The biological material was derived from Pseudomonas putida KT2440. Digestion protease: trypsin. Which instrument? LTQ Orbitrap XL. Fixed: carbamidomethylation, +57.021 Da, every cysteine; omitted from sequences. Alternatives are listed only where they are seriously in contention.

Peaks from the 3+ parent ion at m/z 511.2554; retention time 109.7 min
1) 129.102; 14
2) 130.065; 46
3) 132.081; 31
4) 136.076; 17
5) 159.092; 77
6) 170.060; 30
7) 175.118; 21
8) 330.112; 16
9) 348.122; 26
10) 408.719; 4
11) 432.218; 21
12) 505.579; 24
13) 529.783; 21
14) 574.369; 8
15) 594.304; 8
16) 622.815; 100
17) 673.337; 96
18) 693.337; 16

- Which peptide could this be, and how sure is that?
  WTGEIERLDQER - 0.99

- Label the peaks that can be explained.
  622.815 y10(2+); 673.337 y11(2+); 159.092 imm W; 505.579 parent-NH3(3+); 432.218 y3; 529.783 y8(2+); 175.118 y1; 594.304 y9(2+); 408.719 y6(2+)

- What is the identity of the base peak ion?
  m/z 622.815 is assigned as y10(2+), that is, the last 10 residues (GEIERLDQER), charge 2+.